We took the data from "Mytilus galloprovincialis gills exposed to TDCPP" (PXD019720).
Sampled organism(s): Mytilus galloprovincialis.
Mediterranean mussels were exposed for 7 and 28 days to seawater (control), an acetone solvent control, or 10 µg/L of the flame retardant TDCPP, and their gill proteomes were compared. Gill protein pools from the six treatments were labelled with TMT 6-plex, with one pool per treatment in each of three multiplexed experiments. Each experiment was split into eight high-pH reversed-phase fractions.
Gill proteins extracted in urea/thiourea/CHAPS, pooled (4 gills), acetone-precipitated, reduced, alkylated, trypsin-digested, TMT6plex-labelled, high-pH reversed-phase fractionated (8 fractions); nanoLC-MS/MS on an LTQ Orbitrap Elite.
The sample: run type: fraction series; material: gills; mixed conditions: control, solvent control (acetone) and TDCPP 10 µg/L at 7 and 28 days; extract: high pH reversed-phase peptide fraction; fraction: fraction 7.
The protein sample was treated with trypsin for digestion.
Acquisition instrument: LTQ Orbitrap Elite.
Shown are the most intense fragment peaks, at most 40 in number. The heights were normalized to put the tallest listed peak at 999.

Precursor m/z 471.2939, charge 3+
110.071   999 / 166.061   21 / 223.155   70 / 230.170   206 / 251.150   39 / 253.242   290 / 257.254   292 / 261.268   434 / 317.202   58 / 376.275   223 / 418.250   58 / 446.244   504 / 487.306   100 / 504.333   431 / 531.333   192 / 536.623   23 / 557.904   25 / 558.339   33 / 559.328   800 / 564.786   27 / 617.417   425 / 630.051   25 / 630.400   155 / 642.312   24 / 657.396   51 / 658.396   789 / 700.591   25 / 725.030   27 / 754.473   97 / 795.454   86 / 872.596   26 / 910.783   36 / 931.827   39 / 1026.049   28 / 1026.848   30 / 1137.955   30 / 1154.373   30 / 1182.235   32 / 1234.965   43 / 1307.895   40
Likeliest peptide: [TMT6plex]-TEVVHLQK[TMT6plex]
Estimated confidence: 55%
Lower-ranked matches: [TMT6plex]-TEVHVLQK[TMT6plex], probability 20%; something unlisted, probability 25%
Measured neutral mass: 1410.860 Da
Fragment assignments (top candidate):
110.071: H immonium
559.328: b3
658.396: b4
504.333: y2
617.417: y3
376.275: y1
230.170: whole tag
531.333: a3
630.400: a4
487.306: y2-NH3
754.473: y4
795.454: b5
223.155: HL-CO internal
251.150: HL internal